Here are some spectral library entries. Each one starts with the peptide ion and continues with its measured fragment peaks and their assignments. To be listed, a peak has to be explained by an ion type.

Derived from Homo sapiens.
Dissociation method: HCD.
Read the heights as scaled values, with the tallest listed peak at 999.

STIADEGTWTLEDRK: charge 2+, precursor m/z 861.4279
<peaks>
159.093 106 [Imm-W]
284.164 669 [b3-H2O]
302.175 194 [b3]
303.216 520 [y2]
617.824 170 [y10++]
660.370 220 [y5]
761.416 495 [y6]
767.395 217 [y13++]
947.504 211 [y7]
1048.560 231 [y8]
1105.578 999 [y9]
1234.624 212 [y10]
1349.647 817 [y11]
1420.678 605 [y12]
</peaks>
Certainty: 0.99

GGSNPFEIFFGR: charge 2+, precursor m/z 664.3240
<peaks>
115.051 120 [b2]
120.081 137 [Imm-F]
158.093 59 [y1-NH3]
175.119 104 [y1]
184.072 259 [b3-H2O]
202.082 205 [b3]
215.114 50 [y2-NH3]
217.134 407 [internal PF-CO]
232.140 160 [y2]
245.129 220 [internal PF]
277.118 47 [internal FE]
298.115 162 [b4-H2O]
316.126 52 [b4]
362.182 84 [y3-NH3]
374.171 279 [internal PFE]
379.208 250 [y3]
396.151 106 [b5-NH3]
487.257 61 [internal PFEI]
506.767 113 [y8++]
509.253 63 [y4-NH3]
526.278 778 [y4]
543.217 58 [b6-NH3]
639.361 765 [y5]
750.394 130 [y6-H2O]
768.404 599 [y6]
915.473 440 [y7]
1012.525 999 [y8]
</peaks>
Certainty: 0.99

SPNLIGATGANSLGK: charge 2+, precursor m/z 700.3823
<peaks>
129.103 49 [y1-H2O]
157.097 78 [a2]
185.092 185 [b2]
200.139 87 [internal NL-CO]
204.134 87 [y2]
212.103 135 [internal PN]
228.135 46 [internal NL]
281.125 72 [b3-H2O]
282.109 54 [b3-NH3]
299.135 275 [b3]
325.187 123 [internal PNL]
384.225 271 [a4]
394.207 66 [b4-H2O]
395.196 72 [b4-NH3]
404.251 59 [y4]
412.220 562 [b4]
497.310 113 [a5]
518.296 47 [y5]
525.305 140 [b5]
589.330 42 [y6]
646.350 139 [y7]
747.402 184 [y8]
818.436 120 [y9]
857.453 68 [y10-H2O]
858.433 52 [y10-NH3]
875.459 999 [y10]
988.545 447 [y11]
1101.626 87 [y12]
1215.660 69 [y13]
</peaks>
Certainty: 0.99

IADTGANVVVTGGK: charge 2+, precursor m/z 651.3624
<peaks>
129.103 150 [y1-H2O]
157.135 643 [a2]
185.130 488 [b2]
189.088 158 [internal DT-CO]
217.084 193 [internal DT]
261.159 287 [y3]
300.159 374 [b3]
362.206 581 [y4]
461.276 398 [y5]
560.345 617 [y6]
659.410 243 [y7]
773.459 520 [y8]
844.495 309 [y9]
901.518 999 [y10]
1002.568 521 [y11]
1117.593 894 [y12]
1188.633 522 [y13]
</peaks>
Certainty: 0.99